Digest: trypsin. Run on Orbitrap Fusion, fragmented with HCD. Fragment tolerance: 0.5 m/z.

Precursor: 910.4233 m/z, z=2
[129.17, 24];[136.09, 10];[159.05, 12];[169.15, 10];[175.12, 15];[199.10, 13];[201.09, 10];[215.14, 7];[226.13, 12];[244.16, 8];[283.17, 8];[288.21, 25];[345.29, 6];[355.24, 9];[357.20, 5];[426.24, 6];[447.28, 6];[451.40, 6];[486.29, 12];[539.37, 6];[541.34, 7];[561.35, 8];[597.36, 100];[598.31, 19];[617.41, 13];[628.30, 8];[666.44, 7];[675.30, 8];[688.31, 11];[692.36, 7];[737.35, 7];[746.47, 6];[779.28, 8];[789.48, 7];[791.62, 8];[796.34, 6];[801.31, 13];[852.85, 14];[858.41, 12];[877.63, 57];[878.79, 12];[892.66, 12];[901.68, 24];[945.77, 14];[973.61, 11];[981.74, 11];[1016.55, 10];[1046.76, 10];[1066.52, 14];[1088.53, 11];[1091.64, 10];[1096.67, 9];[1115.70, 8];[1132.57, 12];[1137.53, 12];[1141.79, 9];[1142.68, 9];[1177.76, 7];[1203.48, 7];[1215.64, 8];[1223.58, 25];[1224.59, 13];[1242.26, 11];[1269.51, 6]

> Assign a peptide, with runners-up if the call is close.
KLLMMAGIDDC(diox)YTSAR, 0.85

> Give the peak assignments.
136.09 -> imm(Y) | 175.12 -> y1 | 355.24 -> b3 | 486.29 -> b4 | 597.36 -> y5 | 598.31 -> y5 13C | 617.41 -> b5 | 688.31 -> b6 | 858.41 -> b8 | 901.68 -> precursor-18(2+) | 973.61 -> b9 | 1088.53 -> b10 | 1132.57 -> y10 | 1203.48 -> y11 | 1223.58 -> b11 | 1224.59 -> b11 13C

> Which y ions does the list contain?
y1, y5, y10 and y11.

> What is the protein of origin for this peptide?
Small ribosomal subunit protein uS5 (Rps2, P25444), residues 212 to 227; number of other genes with the same peptide: 1.

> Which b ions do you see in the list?
b3, b4, b5, b6, b8, b9, b10 and b11.

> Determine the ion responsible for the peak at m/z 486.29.
Identity of m/z 486.29: b4 - the first 4 residues (KLLM), charge 1+.